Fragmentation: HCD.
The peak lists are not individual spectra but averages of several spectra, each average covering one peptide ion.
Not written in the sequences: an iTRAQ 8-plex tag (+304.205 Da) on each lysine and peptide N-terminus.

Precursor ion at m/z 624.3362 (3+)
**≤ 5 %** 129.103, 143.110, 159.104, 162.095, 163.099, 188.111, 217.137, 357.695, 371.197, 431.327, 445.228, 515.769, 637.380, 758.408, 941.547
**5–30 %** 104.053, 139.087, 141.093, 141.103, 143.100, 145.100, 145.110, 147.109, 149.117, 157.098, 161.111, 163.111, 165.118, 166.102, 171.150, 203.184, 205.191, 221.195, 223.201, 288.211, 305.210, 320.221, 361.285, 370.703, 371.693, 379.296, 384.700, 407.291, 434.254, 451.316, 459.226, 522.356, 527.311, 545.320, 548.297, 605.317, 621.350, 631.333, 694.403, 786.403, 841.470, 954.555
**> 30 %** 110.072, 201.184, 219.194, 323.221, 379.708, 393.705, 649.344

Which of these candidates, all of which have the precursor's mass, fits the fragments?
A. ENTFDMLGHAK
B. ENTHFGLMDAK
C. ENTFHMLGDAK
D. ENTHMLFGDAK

Answer D: ENTHMLFGDAK.

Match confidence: secure
Marked peaks: imm. M at 104.053 | imm. H at 110.072 | whole tag at 305.210 | b4-H2O++ at 384.700 | b4++ at 393.705 | b1 at 434.254 | y1 at 451.316 | b5++ at 459.226 | b6++ at 515.769 | y2 at 522.356 | b2 at 548.297 | a3 at 621.350 | b3-H2O at 631.333 | y3 at 637.380 | b3 at 649.344 | y4 at 694.403 | a4 at 758.408 | b4 at 786.403 | y5 at 841.470 | y6 at 954.555